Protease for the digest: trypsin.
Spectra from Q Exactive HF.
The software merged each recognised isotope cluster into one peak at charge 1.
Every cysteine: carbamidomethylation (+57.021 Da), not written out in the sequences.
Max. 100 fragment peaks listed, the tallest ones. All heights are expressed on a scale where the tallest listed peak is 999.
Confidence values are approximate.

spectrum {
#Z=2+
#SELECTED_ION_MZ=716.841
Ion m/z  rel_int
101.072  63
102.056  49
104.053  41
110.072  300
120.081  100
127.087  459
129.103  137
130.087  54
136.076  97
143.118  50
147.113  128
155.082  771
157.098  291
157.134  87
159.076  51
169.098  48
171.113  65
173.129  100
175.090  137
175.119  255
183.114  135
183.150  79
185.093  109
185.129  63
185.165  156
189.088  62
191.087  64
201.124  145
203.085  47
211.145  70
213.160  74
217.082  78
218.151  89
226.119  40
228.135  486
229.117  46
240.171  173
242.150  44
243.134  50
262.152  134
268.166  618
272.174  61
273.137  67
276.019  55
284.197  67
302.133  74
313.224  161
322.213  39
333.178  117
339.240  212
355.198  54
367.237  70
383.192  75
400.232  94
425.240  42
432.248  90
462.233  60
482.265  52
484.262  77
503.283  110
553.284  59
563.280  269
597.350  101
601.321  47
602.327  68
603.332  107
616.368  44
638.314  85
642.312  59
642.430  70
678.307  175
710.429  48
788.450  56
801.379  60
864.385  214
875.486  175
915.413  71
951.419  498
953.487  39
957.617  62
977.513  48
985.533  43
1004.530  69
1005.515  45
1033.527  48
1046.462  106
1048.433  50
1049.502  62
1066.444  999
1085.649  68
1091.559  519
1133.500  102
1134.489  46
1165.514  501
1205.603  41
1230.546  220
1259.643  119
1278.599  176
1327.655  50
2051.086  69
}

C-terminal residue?
Arginine (R).

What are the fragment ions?
y1 +R at 175.119, y2 +S at 262.152, y4 +AE at 462.233, y5 +T at 563.280, y6 +D at 678.307, y7 +W at 864.385, y8 +S at 951.419, y9 +D at 1066.444, y10 +V at 1165.514, y11 +L at 1278.599, b2 +GP at 155.082, b3 +L at 268.166, b4 +V at 367.237, b5 +D at 482.265, y9-H2O at 1048.433, a2 at 127.087, a3 at 240.171, a4 at 339.240, internal PL-CO at 183.150, internal LV-CO at 185.165, internal DT-CO at 189.088, internal PL at 211.145, internal LV at 213.160, internal DT at 217.082, internal VDS at 302.133, internal PLVD at 425.240, immonium E at 102.056

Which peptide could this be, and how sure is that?
GPLVDSWDTAESR
Chance of being right: 0.99

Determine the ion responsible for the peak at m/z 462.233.
m/z 462.233: y4, the last 4 residues (AESR), charge 1+.